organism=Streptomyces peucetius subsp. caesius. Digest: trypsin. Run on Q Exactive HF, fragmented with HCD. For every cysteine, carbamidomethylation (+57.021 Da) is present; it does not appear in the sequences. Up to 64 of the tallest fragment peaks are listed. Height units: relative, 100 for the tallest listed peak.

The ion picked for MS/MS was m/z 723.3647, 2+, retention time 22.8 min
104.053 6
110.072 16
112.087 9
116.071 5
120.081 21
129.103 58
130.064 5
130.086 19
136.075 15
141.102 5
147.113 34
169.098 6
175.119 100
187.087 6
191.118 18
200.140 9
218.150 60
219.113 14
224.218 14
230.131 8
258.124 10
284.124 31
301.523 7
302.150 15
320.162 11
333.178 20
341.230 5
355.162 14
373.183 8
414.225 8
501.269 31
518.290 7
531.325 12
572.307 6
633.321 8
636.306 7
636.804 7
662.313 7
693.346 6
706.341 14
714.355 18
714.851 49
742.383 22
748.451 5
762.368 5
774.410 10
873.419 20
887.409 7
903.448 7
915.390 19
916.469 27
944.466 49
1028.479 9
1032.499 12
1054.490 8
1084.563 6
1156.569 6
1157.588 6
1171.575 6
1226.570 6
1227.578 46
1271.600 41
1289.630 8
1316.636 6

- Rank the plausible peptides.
  1) AWREENELKDR (99%)

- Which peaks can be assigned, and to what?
  m/z 112.087: immonium R-NH3
m/z 175.119: y1
m/z 230.131: a2
m/z 258.124: b2
m/z 414.225: b3
m/z 531.325: y4
m/z 636.306: b10++
m/z 636.804: b10++ isotope
m/z 714.355: parent-H2O++
m/z 714.851: parent-NH3++
m/z 774.410: y6
m/z 903.448: y7
m/z 915.390: b7
m/z 1028.479: b8
m/z 1032.499: y8
m/z 1156.569: b9
m/z 1171.575: y9-NH3
m/z 1271.600: b10

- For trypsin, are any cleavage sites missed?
  2 (after R3 and K9).